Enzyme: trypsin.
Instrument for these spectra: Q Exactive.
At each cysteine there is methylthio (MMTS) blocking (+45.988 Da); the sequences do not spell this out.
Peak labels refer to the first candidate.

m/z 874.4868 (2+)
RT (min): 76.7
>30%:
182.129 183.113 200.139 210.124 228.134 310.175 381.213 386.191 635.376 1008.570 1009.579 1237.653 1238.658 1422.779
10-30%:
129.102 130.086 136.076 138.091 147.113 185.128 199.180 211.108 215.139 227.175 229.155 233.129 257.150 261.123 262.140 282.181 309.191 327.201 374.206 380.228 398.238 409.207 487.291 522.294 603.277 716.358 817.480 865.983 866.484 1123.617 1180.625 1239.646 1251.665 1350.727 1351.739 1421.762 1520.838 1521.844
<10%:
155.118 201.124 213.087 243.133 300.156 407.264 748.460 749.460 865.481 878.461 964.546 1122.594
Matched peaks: 147.11 = y1 +K, 262.14 = y2 +D, 409.21 = y3 +F, 522.29 = y4 +L, 635.38 = y5 +L, 748.46 = y6 +I, 1008.57 = y8 +PY, 1237.65 = y10 +DN, 1350.73 = y11 +L, 1421.76 = y12 +A, 1520.84 = y13 +V, 228.13 = b2 +QV, 327.20 = b3 +V, 398.24 = b4 +A, 129.10 = y1-H2O, 130.09 = y1-NH3, 210.12 = b2-H2O, 211.11 = b2-NH3, 309.19 = b3-H2O, 310.18 = b3-NH3, 380.23 = b4-H2O, 381.21 = b4-NH3, 200.14 = a2, 865.48 = prec-H2O²⁺, 865.98 = prec-NH3²⁺, 185.13 = int(AL), 199.18 = int(IL-CO), 227.18 = int(IL), 233.13 = int(PY-CO), 261.12 = int(PY), 300.16 = int(ALD), 374.21 = int(PYI), 487.29 = int(PYIL), 136.08 = immonium Y, 866.48 = prec-NH3²⁺ isotope, 1009.58 = y8 isotope, 1238.66 = y10 isotope, 1351.74 = y11 isotope, 1521.84 = y13 isotope
First choice: QVVALDNPYILLFDK
Estimated probability: 0.99
Alternatives: none
Elemental formula: C83H130N18O23
Error: +2.0 ppm
Bonds covered: 11 of 14
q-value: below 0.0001
Neutral mass: 1746.959 Da